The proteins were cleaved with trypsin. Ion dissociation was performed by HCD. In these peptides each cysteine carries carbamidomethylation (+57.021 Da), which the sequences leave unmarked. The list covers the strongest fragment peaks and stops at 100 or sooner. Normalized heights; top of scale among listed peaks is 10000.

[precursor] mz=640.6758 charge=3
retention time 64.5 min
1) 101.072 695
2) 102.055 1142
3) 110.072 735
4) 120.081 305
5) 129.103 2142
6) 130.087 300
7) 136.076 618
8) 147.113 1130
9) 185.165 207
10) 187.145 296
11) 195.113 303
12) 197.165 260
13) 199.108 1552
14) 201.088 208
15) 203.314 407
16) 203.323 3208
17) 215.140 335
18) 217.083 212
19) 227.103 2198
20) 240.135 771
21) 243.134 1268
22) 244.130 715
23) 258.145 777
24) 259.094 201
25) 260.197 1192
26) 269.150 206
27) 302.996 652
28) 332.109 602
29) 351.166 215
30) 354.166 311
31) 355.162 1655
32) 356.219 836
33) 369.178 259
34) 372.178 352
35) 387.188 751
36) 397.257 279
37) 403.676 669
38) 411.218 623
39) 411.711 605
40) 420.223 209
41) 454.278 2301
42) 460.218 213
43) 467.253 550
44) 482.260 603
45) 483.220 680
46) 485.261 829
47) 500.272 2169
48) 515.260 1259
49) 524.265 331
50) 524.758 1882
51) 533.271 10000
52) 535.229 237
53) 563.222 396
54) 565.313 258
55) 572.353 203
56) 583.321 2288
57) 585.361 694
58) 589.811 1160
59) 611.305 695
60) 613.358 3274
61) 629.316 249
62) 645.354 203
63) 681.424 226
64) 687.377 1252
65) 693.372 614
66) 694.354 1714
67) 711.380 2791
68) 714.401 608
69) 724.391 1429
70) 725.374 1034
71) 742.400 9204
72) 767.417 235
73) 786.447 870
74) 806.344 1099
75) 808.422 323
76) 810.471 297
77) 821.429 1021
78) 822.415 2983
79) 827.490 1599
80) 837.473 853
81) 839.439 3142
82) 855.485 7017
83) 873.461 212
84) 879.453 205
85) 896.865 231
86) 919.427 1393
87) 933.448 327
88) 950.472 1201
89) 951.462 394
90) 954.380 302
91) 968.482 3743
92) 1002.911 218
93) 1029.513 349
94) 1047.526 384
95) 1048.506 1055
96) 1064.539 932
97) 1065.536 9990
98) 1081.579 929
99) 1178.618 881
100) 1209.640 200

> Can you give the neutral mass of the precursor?
1919.006 Da, i.e. (m/z − 1.00728) × 3.

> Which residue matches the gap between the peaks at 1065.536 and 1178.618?
The gap amounts to 113.082; the matching residue is leucine or isoleucine (L/I) at residue mass 113.084.

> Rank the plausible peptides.
KEQ[Deamidated]LLELPEQQEGHLK
Estimated probability: 0.99

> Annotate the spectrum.
mz,ion
533.271,y9²⁺
1065.536,y9
742.400,b6
855.485,b7
968.482,y8
613.358,b5
839.439,y7
822.415,y7-NH3
711.380,y6
454.278,y4
583.321,y5
227.103,int. PE
500.272,b4
129.103,y1-H2O
524.758,y9-NH3²⁺
694.354,y6-NH3
355.162,int. PEQ
827.490,a7
199.108,int. PE-CO
724.391,b6-H2O
243.134,int. Q[Deamidated]L
950.472,y8-H2O
260.197,y2
589.811,y10²⁺
102.055,imm. E
147.113,y1
1048.506,y9-NH3
725.374,b6-NH3
821.429,y7-H2O
1081.579,b9
1178.618,y10
837.473,b7-H2O
356.219,int. Q[Deamidated]LL
485.261,int. EQ[Deamidated]LL
258.145,b2
240.135,b2-H2O
387.188,b3
110.072,imm. H
101.072,imm. Q
585.361,a5
483.220,int. PEQQ
411.218,y7-H2O²⁺
693.372,y6-H2O
714.401,a6
411.711,y7-NH3²⁺
482.260,b4-H2O
951.462,y8-NH3
1047.526,y9-H2O
372.178,int. EQ[Deamidated]L
215.140,int. Q[Deamidated]L-CO
524.265,y9-H2O²⁺
354.166,int. EQ[Deamidated]L-H2O
130.087,y1-NH3
397.257,y3
369.178,b3-H2O
565.313,y5-H2O
767.417,y13²⁺
420.223,y7²⁺
259.094,int. EQ[Deamidated]
1209.640,b10